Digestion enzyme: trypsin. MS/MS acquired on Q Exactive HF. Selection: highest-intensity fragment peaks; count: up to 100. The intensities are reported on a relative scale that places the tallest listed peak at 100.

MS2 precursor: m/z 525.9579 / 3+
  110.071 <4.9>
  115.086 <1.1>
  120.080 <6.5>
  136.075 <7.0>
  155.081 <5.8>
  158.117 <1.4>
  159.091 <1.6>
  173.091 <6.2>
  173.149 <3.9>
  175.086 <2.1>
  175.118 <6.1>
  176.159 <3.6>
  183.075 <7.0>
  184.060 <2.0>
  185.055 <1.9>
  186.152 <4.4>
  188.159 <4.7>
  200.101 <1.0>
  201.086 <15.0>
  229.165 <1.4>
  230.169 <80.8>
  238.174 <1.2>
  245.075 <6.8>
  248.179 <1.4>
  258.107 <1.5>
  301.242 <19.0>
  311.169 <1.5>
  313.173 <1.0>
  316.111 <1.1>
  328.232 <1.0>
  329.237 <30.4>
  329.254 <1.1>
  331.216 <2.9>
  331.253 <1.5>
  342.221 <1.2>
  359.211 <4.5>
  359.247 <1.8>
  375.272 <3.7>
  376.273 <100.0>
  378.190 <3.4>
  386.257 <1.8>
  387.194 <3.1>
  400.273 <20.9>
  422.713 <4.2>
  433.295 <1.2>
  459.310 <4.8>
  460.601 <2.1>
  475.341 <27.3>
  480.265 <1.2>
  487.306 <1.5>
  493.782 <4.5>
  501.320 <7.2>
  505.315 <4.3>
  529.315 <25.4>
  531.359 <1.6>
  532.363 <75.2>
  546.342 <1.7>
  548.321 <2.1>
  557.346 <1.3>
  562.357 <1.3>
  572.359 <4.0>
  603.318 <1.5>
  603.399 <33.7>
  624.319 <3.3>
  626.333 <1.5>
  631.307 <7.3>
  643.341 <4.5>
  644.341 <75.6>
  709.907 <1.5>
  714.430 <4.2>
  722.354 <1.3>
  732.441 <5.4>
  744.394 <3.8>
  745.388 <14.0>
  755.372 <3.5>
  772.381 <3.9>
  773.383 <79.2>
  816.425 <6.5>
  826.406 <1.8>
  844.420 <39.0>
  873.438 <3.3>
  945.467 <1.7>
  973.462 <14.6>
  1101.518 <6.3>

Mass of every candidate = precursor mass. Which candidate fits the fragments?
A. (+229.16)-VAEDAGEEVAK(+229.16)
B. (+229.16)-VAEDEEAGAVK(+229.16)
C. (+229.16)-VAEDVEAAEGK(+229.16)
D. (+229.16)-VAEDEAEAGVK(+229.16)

D, peptide (+229.16)-VAEDEAEAGVK(+229.16). Matching the b and y ions to the spectrum gives 6 for A, 12 for B, 7 for C and 15 for D.

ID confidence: 99%
Fragment ions: 173.091 int(AE-CO), 183.075 int(AE-H2O), 201.086 int(AE), 230.169 whole tag, 238.174 y2(2+), 245.075 int(ED), 258.107 int(EAG), 301.242 a1, 316.111 int(AED), 329.237 b1, 359.247 y1-NH3, 376.273 y1, 400.273 b2, 475.341 y2, 501.320 a3, 529.315 b3, 532.363 y3, 603.399 y4, 624.319 y10(2+), 626.333 b4-H2O, 644.341 b4, 714.430 y5-H2O, 732.441 y5, 745.388 a5, 755.372 b5-H2O, 773.383 b5, 816.425 a6, 826.406 b6-H2O, 844.420 b6, 945.467 a7, 973.462 b7, 1101.518 b9